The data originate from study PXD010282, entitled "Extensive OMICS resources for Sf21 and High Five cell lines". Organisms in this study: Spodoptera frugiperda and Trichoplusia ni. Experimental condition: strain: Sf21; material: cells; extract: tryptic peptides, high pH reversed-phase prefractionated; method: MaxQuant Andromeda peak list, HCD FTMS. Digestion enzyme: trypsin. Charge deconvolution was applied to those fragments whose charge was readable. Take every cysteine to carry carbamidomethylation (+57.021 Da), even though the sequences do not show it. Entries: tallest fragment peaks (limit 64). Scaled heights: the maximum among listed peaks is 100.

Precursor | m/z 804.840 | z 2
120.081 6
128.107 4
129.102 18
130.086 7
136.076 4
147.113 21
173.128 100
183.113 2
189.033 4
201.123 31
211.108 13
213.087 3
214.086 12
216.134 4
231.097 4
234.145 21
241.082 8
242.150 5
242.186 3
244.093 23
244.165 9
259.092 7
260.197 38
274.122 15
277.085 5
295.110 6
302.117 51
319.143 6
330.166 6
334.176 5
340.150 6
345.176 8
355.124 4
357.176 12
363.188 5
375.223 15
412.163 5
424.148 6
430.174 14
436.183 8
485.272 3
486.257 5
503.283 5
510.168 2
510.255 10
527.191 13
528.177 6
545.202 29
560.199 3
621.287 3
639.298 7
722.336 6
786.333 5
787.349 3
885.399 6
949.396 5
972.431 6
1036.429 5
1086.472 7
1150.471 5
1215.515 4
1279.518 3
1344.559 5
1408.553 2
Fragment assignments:
m/z 147.113: y1+
m/z 234.145: y2+
m/z 363.188: y3+
m/z 510.255: y4+
m/z 639.298: y5+
m/z 786.333: y6+
m/z 949.396: y7+
m/z 1036.429: y8+
m/z 1150.471: y9+
m/z 1279.518: y10+
m/z 1408.553: y11+
m/z 201.123: b2+
m/z 330.166: b3+
m/z 129.102: y1-H2O+
m/z 130.086: y1-NH3+
m/z 216.134: y2-H2O+
m/z 345.176: y3-H2O+
m/z 621.287: y5-H2O+
m/z 722.336: y6-CH4SO+
m/z 885.399: y7-CH4SO+
m/z 972.431: y8-CH4SO+
m/z 1086.472: y9-CH4SO+
m/z 1215.515: y10-CH4SO+
m/z 1344.559: y11-CH4SO+
m/z 183.113: b2-H2O+
m/z 173.128: a2+
m/z 120.081: Imm-F
m/z 136.076: Imm-Y
Peptide candidates:
1. SIEENSYM[+15.9949]EFESK (99%)
PTMs: oxidation on M8; Elemental formula: C68H101N15O28S; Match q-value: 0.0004; Precursor neutral mass: 1607.665 Da